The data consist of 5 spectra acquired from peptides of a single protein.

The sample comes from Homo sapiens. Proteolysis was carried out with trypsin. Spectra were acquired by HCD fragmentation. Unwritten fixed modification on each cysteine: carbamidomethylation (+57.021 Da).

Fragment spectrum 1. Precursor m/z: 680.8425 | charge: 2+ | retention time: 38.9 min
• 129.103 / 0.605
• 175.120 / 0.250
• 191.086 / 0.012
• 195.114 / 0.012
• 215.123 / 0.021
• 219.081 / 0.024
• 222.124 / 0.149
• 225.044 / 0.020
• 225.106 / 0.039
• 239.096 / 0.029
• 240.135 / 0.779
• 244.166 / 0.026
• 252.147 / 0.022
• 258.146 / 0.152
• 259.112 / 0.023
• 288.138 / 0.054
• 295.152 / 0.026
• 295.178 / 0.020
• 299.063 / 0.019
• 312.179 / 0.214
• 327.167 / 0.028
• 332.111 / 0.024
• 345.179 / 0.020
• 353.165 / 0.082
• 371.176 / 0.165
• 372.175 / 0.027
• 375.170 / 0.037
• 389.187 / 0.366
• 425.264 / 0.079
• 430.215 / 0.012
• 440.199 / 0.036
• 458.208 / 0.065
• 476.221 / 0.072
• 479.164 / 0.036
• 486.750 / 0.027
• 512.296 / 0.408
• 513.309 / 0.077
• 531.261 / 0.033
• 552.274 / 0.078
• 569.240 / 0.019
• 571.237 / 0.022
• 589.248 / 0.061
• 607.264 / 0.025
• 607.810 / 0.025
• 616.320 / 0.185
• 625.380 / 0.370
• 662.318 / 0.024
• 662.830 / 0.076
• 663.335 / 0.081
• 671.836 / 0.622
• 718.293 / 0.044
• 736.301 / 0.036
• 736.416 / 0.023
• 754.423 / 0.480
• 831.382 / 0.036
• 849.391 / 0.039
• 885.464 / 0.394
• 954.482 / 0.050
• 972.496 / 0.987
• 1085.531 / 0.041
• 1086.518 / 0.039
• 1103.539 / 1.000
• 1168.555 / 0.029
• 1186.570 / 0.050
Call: EKMSMEISIHR
Est. probability: 99%
What each peak is:
175.120 → y1
191.086 → internal MS-CO
219.081 → internal MS
240.135 → b2-H2O
258.146 → b2
295.152 → y2-NH3
312.179 → y2
371.176 → b3-H2O
389.187 → b3
425.264 → y3
458.208 → b4-H2O
476.221 → b4
479.164 → internal MSME
486.750 → y8++
512.296 → y4
552.274 → y9++
589.248 → b5-H2O
607.264 → b5
607.810 → y10-NH3++
616.320 → y10++
625.380 → y5
671.836 → prec-H2O++
718.293 → b6-H2O
736.301 → b6
736.416 → y6-H2O
754.423 → y6
831.382 → b7-H2O
849.391 → b7
885.464 → y7
954.482 → y8-H2O
972.496 → y8
1085.531 → y9-H2O
1086.518 → y9-NH3
1103.539 → y9
1168.555 → b10-H2O
1186.570 → b10

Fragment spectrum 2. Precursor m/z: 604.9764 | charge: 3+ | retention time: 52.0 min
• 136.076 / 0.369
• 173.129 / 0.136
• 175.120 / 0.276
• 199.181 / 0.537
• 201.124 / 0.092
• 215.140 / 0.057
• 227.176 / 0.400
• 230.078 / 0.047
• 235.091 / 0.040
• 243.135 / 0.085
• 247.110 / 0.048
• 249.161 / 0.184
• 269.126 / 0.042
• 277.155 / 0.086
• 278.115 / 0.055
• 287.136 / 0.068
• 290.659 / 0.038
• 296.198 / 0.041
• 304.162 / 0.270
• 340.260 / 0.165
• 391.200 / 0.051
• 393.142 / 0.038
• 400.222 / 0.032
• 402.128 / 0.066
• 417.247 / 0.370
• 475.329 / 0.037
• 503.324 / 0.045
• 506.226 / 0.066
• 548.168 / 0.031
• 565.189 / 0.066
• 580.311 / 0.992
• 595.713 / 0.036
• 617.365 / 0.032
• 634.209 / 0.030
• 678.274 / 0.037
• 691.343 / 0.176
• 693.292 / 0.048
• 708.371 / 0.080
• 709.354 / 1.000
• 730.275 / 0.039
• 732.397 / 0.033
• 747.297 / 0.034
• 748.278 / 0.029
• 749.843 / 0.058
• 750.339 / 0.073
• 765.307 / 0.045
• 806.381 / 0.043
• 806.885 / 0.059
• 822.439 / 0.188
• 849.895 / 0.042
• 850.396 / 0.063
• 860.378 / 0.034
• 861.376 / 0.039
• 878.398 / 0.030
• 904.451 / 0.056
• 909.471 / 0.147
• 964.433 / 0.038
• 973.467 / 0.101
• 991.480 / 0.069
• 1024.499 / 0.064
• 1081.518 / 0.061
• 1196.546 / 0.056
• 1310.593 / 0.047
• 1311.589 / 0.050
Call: LILYNDGDSLQ[Deamidated]YIER
Est. probability: 99%
What each peak is:
136.076 → imm Y
173.129 → internal SL-CO
175.120 → y1
199.181 → a2
201.124 → internal SL
215.140 → internal LQ[Deamidated]-CO
227.176 → b2
230.078 → internal ND
243.135 → internal LQ[Deamidated]
249.161 → internal LY-CO
277.155 → internal LY
278.115 → internal YN
287.136 → y2-NH3
290.659 → y4++
304.162 → y2
340.260 → b3
391.200 → internal LYN
393.142 → internal YND
400.222 → y3-NH3
402.128 → internal NDGD
417.247 → y3
475.329 → a4
503.324 → b4
506.226 → internal LYND
580.311 → y4
617.365 → b5
691.343 → y5-H2O
709.354 → y5
732.397 → b6
822.439 → y6
904.451 → b8
909.471 → y7
973.467 → b9-H2O
991.480 → b9
1024.499 → y8
1081.518 → y9
1196.546 → y10
1310.593 → y11
1311.589 → y11 M+1

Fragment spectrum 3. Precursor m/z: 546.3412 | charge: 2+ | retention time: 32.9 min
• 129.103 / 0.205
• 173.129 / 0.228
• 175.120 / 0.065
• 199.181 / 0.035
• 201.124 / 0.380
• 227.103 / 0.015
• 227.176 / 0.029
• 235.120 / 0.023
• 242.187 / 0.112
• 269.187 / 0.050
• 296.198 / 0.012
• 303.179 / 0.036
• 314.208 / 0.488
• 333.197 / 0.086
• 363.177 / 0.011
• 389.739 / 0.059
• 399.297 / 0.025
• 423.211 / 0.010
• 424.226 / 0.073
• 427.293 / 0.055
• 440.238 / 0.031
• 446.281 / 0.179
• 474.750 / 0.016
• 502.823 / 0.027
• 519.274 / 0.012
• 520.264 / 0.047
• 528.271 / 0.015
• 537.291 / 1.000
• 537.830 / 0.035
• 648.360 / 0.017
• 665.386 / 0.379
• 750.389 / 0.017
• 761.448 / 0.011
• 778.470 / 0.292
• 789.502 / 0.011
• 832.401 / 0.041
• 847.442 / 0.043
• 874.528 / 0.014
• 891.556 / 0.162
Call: SLLLKPHQR
Est. probability: 99%
What each peak is:
173.129 → a2
175.120 → y1
199.181 → internal LL-CO
201.124 → b2
227.176 → internal LL
235.120 → internal PH
242.187 → internal LK
296.198 → b3-H2O
303.179 → y2
314.208 → b3
333.197 → y5++
363.177 → internal PHQ
389.739 → y6++
399.297 → a4
423.211 → y3-NH3
427.293 → b4
440.238 → y3
446.281 → y7++
502.823 → y8++
520.264 → y4-NH3
537.291 → y4
537.830 → prec-NH3++
648.360 → y5-NH3
665.386 → y5
761.448 → y6-NH3
778.470 → y6
789.502 → b7
874.528 → y7-NH3
891.556 → y7

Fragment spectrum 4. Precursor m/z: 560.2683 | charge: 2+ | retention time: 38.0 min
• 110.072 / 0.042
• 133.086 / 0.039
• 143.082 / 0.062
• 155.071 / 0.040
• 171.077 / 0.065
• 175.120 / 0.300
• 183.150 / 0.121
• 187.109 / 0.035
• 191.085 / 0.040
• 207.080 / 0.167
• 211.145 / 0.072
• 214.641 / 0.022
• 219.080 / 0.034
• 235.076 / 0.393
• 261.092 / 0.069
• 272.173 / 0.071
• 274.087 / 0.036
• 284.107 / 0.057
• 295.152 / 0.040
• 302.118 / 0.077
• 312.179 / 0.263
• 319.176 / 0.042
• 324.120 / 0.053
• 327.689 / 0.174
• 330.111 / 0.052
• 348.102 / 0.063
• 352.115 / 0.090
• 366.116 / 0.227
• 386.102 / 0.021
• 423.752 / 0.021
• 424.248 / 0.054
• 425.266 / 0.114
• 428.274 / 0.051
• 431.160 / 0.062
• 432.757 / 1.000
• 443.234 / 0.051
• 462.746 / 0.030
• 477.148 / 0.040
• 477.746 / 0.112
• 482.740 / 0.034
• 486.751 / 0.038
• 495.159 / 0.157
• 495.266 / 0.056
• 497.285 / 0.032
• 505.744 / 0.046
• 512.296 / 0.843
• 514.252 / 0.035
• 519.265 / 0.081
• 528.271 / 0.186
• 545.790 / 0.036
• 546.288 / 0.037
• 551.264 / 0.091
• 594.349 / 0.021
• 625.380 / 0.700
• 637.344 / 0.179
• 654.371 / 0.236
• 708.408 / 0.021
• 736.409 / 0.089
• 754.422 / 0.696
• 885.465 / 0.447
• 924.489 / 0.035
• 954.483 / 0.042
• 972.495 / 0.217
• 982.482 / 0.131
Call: M[Oxidation]SMEISIHR
Est. probability: 99%
What each peak is:
110.072 → imm H
171.077 → b2-CH4SO
175.120 → y1
191.085 → internal SM-CO
207.080 → a2
219.080 → internal SM
235.076 → b2
261.092 → internal ME
295.152 → y2-NH3
302.118 → b3-CH4SO
312.179 → y2
348.102 → b3-H2O
366.116 → b3
425.266 → y3
431.160 → b4-CH4SO
443.234 → y7++
477.148 → b4-H2O
477.746 → y8-H2O++
486.751 → y8++
495.159 → b4
495.266 → y4-NH3
512.296 → y4
528.271 → prec-CH4SO++
551.264 → prec-H2O++
625.380 → y5
736.409 → y6-H2O
754.422 → y6
885.465 → y7
954.483 → y8-H2O
972.495 → y8

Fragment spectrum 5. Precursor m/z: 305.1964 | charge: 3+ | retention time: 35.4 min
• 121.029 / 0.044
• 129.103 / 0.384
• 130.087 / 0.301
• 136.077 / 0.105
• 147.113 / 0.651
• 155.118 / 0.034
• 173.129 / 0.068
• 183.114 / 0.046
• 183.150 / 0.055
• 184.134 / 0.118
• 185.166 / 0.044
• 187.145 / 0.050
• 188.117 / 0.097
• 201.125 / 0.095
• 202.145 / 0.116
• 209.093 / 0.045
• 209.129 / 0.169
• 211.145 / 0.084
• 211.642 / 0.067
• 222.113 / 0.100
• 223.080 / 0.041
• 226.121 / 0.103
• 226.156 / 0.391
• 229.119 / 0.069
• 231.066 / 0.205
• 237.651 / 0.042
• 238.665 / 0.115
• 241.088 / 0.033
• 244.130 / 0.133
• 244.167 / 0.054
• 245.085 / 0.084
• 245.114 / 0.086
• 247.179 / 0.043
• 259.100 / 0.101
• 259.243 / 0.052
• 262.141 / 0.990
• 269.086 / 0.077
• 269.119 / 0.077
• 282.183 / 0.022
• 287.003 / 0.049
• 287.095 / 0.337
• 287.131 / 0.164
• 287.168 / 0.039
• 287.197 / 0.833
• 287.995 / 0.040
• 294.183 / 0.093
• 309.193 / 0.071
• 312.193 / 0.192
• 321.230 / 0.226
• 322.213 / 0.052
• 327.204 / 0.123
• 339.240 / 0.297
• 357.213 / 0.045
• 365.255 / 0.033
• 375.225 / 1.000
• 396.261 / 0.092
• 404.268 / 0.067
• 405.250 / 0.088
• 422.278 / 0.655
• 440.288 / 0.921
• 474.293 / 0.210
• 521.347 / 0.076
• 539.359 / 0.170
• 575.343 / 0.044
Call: KPLTVLN[Deamidated]K
Est. probability: 99%
What each peak is:
129.103 → y1-H2O
130.087 → y1-NH3
147.113 → y1
173.129 → internal TV-CO
183.114 → internal TV-H2O
183.150 → internal PL-CO
188.117 → y3++
201.125 → internal TV
209.129 → b2-NH3
211.145 → internal PL
211.642 → b4-H2O++
226.156 → b2
229.119 → internal LN[Deamidated]
237.651 → y4++
244.130 → y2-H2O
245.114 → y2-NH3
262.141 → y2
294.183 → internal PLT-H2O
312.193 → internal PLT
321.230 → b3-H2O
322.213 → b3-NH3
339.240 → b3
357.213 → y3-H2O
375.225 → y3
422.278 → b4-H2O
440.288 → b4
474.293 → y4
521.347 → b5-H2O
539.359 → b5
575.343 → y5

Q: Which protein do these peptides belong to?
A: Serine/threonine-protein kinase PLK1 (PLK1, P53350).

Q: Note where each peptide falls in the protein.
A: SLLLKPHQR (87-95), EKMSMEISIHR (96-106), MSMEISIHR (98-106), KPLTVLNK (338-345), LILYNDGDSLQYIER (442-456).

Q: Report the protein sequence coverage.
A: That is 43 of 603 residues, so 7%.